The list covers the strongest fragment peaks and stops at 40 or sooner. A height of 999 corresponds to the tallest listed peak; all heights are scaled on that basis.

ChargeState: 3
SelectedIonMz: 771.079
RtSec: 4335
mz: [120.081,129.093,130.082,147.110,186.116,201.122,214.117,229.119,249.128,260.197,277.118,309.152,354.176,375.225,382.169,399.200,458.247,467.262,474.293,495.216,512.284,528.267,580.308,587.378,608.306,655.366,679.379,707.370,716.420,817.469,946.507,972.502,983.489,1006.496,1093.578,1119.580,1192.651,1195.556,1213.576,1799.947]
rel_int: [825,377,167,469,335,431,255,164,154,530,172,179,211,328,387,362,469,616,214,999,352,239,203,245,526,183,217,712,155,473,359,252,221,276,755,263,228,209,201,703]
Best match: GAGNVIPPNADLVFETELVDIK
Assignment confidence: 0.99
Modifications: none; Formula: C104H167N25O34; Monoisotopic mass: 2310.2107 Da; Precursor neutral mass: 2310.215 Da; Residues the ladder does not order: G1-V5, P7-D11, I21-K22
Fragment ions:
- y2, 260.197
- y3, 375.225
- y4, 474.293
- y5, 587.378
- y6, 716.420
- y7, 817.469
- y8, 946.507
- y9, 1093.578
- y10, 1192.651
- y16, 1799.947
- b5, 399.200
- b6, 512.284
- b11, 1006.496
- b12, 1119.580
- b5-NH3, 382.169
- internal DL-CO, 201.122
- internal NV, 214.117
- internal DL, 229.119
- internal FE, 277.118
- internal PPNADL, 608.306
- imm(F), 120.081

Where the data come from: Digestion enzyme: trypsin.